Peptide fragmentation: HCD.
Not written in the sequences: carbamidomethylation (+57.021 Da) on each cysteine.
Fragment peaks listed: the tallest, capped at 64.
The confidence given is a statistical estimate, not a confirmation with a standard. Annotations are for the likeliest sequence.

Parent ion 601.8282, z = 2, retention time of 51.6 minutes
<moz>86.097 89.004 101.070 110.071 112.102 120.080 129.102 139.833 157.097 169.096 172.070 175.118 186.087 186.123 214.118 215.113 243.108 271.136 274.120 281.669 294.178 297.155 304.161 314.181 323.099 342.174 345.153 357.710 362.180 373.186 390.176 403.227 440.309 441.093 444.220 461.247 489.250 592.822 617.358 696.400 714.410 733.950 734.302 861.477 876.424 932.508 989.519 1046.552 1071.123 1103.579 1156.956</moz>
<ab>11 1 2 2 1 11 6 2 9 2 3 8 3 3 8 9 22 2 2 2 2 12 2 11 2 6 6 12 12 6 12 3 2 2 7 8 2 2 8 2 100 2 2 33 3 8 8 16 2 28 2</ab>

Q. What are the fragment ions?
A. 175.118 [y1+]; 304.161 [y2+]; 403.227 [y3+]; 617.358 [y5+]; 714.410 [y6+]; 357.710 [y6++]; 861.477 [y7+]; 932.508 [y8+]; 989.519 [y9+]; 1046.552 [y10+]; 1103.579 [y11+]; 157.097 [b2+]; 214.118 [b3+]; 271.136 [b4+]; 342.174 [b5+]; 489.250 [b6+]; 696.400 [y6-H2O+]; 129.102 [a2+]; 186.123 [a3+]; 314.181 [a5+]; 461.247 [a6+]; 592.822 [parent-H2O++]; 172.070 [int(GGG)]; 186.087 [int(GGA)]; 243.108 [int(GGGA)]; 373.186 [int(GAFP)]; 86.097 [imm. L/I]; 120.080 [imm. F]

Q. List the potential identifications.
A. {"VGGGAFPTIVER": "very high"}